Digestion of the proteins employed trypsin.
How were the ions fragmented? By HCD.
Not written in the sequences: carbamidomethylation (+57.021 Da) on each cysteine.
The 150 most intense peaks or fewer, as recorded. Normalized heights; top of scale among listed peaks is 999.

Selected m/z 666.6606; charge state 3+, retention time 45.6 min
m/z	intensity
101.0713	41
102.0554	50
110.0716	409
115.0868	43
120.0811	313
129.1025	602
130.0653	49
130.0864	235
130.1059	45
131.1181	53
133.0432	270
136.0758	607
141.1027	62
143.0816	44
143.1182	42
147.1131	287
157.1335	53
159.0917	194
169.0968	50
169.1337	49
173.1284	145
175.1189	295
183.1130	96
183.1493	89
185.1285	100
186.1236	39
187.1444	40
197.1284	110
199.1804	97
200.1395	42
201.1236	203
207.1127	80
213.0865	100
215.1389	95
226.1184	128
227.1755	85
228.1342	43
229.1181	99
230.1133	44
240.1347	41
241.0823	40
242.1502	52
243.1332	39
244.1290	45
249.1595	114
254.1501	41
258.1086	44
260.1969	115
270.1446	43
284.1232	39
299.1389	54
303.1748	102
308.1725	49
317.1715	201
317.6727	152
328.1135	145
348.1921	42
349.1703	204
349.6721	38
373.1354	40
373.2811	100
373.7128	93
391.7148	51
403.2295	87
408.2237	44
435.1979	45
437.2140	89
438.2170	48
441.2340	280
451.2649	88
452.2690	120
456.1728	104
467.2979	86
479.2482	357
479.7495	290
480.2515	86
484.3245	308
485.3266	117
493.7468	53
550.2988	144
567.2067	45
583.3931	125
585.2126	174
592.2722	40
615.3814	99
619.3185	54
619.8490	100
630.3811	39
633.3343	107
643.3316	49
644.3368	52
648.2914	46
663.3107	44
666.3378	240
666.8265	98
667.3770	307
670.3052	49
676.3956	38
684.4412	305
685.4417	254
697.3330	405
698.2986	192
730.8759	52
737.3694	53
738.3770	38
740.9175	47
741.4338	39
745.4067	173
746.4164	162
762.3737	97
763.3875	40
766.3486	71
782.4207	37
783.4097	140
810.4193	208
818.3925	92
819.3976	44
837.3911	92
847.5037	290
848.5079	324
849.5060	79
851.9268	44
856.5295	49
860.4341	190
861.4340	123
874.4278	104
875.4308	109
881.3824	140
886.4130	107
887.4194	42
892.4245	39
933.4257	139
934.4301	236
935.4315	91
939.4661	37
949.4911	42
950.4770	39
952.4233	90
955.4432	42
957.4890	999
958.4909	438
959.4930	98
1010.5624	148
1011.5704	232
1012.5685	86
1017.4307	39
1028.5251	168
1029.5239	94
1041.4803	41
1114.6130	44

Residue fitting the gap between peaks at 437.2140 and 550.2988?
Gap 113.0848: leucine or isoleucine (L/I), residue mass 113.0841.

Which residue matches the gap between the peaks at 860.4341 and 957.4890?
gap=97.0549; residue=proline (P); residue mass=97.0528

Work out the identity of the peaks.
957.49,y8
129.10,y1-H2O
958.49,y8 isotope
110.07,imm H
697.33,b6
479.25,y8 2+
479.75,y8 2+ isotope
147.11,y1
133.04,imm C(cam)
934.43,y16-NH3 2+
130.09,y1-NH3
810.42,b7
349.17,b6 2+
698.30,int PDDQEL
860.43,y7
585.21,int PDDQE
745.41,y6
1028.53,y9
746.42,b7-CH4SO
328.11,int PDD
550.30,b5
861.43,y7 isotope
260.20,y2
633.33,b6-CH4SO
456.17,int PDDQ
373.28,y3
959.49,y8 2nd isotope
1029.52,y9 isotope
837.39,y14-NH3 2+
437.21,b4
480.25,y8 2+ 2nd isotope
102.06,imm E
308.17,b3
438.22,b4 isotope
130.11,y1-H2O isotope
143.12,a2
1041.48,b9
101.07,imm Q
187.14,y3 2+
373.14,int DQE
630.38,y5
284.12,int APD
349.67,b6 2+ isotope
782.42,a7

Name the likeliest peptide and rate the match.
LGHELM(ox)LCAPDDQELLK
How sure: confident

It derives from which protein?
HAUS augmin-like complex subunit 7 (HAUS7, Q99871, Homo sapiens), residues 102 to 118.

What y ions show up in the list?
y1, y2, y3, y5, y6, y7, y8 and y9.

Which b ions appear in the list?
b3, b4, b5, b6, b7 and b9.